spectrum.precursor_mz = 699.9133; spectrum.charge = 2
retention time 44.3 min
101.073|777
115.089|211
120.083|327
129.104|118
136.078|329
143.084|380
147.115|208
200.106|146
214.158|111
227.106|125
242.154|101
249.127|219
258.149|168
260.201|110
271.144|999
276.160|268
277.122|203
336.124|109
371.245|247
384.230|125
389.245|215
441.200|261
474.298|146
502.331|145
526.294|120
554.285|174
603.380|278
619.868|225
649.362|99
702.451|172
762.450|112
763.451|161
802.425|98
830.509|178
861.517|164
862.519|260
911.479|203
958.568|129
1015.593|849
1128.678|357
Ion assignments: 147.115 (y1 +K), 276.160 (y2 +E), 389.245 (y3 +I), 502.331 (y4 +L), 603.380 (y5 +T), 702.451 (y6 +V), 830.509 (y7 +Q), 958.568 (y8 +Q), 1015.593 (y9 +G), 1128.678 (y10 +L), 143.084 (b2 +AA), 271.144 (b3 +Q), 384.230 (b4 +L), 129.104 (y1-H2O), 258.149 (y2-H2O), 619.868 (y11-H2O^2), 115.089 (a2), 200.106 (AQ internal), 214.158 (QL-CO internal), 242.154 (QL internal), 101.073 (imm Q)
ID: AAQLGQQVTLIEK
Posterior probability: 99%
Other possibilities: none found
Modifications: none
Chemical formula: C61H107N17O20
Calculated monoisotopic mass: 1397.7878 Da
Matched intensity: 64%
Source protein: Dihydrolipoyl dehydrogenase (lpdA, A0A1D2LH46)
Residues: 28-40
Neutral mass: 1397.812 Da
Likely interfering peptide: YGDTVVLTASVGSK/2 at m/z 698.88, with 336.124 (b3), 649.362 (y7), 762.450 (y8), 861.517 (y9)

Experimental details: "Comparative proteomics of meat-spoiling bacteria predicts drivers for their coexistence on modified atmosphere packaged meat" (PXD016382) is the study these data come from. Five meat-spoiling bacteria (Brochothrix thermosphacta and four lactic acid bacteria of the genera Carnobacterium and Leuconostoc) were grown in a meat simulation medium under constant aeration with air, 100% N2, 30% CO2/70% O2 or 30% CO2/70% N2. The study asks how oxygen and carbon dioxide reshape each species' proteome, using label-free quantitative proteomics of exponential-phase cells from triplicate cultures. The sample: material: bacterial cells; medium: meat simulation medium; time: exponential growth phase. The protein sample was treated with trypsin for digestion. Precursors were fragmented using HCD; instrument: Q Exactive HF-X.